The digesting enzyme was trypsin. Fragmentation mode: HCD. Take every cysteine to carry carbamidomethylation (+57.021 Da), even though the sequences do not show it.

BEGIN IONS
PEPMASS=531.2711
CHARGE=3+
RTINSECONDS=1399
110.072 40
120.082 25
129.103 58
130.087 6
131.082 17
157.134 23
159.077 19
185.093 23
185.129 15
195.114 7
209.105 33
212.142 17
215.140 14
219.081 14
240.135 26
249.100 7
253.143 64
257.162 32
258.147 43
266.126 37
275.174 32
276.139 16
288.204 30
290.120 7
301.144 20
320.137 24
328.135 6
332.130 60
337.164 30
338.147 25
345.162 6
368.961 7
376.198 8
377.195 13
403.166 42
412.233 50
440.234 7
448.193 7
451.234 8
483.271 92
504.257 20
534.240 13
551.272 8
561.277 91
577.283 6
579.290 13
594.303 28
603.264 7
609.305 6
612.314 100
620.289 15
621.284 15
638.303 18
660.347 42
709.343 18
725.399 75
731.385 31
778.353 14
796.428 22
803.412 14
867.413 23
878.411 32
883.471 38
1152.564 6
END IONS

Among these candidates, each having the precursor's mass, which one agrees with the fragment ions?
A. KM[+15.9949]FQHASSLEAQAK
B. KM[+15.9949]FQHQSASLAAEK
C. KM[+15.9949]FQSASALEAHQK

C
b and y ion matches: 2 for A, 2 for B and 12 for C.

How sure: firm
Labelled peaks:
H immonium	110.072
F immonium	120.082
y(1)-H2O	129.103
y(1)-NH3	130.087
int SA-CO	131.082
int AL-CO	157.134
int SA	159.077
int AL	185.129
int AH	209.105
b(2)-CH4SO	212.142
y(2)-H2O	257.162
y(2)-NH3	258.147
int HQ	266.126
y(2)	275.174
b(2)	276.139
int EAH-H2O	320.137
int AHQ	337.164
int EAH	338.147
y(3)	412.233
int LEAH	451.234
y(4)	483.271
b(4)-NH3	534.240
b(4)	551.272
y(5)-H2O	594.303
y(5)	612.314
b(5)-H2O	620.289
b(5)-NH3	621.284
b(5)	638.303
b(6)	709.343
y(6)	725.399
b(7)-H2O	778.353
y(7)	796.428
b(8)-CH4SO	803.412
b(8)	867.413
y(8)	883.471
y(11)-NH3	1152.564